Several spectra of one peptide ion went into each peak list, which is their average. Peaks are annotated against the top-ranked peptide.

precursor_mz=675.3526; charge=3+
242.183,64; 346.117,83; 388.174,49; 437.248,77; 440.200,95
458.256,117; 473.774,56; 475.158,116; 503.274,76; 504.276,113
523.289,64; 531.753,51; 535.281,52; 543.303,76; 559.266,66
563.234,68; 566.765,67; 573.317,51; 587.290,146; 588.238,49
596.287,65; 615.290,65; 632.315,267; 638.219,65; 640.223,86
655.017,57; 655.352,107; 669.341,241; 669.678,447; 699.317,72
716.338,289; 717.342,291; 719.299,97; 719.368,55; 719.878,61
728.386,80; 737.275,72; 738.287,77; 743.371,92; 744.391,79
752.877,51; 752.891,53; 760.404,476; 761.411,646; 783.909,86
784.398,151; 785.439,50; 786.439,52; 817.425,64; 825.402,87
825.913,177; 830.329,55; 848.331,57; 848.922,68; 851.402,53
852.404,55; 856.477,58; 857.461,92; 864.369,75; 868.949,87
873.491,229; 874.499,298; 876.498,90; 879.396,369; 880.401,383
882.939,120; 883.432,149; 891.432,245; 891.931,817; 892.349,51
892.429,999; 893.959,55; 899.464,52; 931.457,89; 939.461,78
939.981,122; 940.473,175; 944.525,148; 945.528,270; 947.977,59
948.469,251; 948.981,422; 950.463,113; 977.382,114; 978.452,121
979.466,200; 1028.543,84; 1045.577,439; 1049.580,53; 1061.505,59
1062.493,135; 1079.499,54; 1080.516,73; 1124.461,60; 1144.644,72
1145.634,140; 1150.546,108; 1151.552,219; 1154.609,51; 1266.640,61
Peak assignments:
  242.183 b2
  346.117 internal SEE
  440.200 b7²⁺
  458.256 b4
  475.158 internal SEEE
  504.276 y4
  531.753 b9-NH3²⁺
  566.765 b10-H2O²⁺
  573.317 y10²⁺
  587.290 b5
  615.290 y5-H2O
  632.315 b11²⁺
  669.341 precursor-H2O³⁺
  669.678 precursor-NH3³⁺
  699.317 b6-NH3
  716.338 b6
  719.368 y12²⁺
  719.878 y12²⁺ iso1
  743.371 y6-H2O
  744.391 y6-NH3
  761.411 y6
  783.909 y13²⁺
  784.398 y13²⁺ iso1
  825.402 b14²⁺
  851.402 a7
  852.404 a7 iso1
  856.477 y7-H2O
  857.461 y7-NH3
  874.499 y7
  879.396 b7
  880.401 b7 iso1
  882.939 y15-H2O²⁺
  883.432 y15-NH3²⁺
  891.931 y15²⁺
  892.429 y15²⁺ iso1
  939.461 b16²⁺
  939.981 y16-NH3²⁺
  940.473 y16-NH3²⁺ iso1
  945.528 y8
  948.469 y16²⁺
  948.981 y16²⁺ iso1
  950.463 a8
  978.452 b8
  1028.543 y9-H2O
  1061.505 b9-H2O
  1062.493 b9-NH3
  1079.499 b9
  1080.516 b9 iso1
  1145.634 y10
  1150.546 b10
Proposed peptide: KISEEEYVTAIKEEIN(deam)K
How sure: 0.99
Modified residues: deamidation on N16
Formula: C89H146N20O33
Cleavages seen: 13 of 16
Residues whose order the peaks leave open: S3-E4, K12-E13, I15-N16

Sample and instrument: Origin (species): Zea mays. Precursor fragmentation: CID.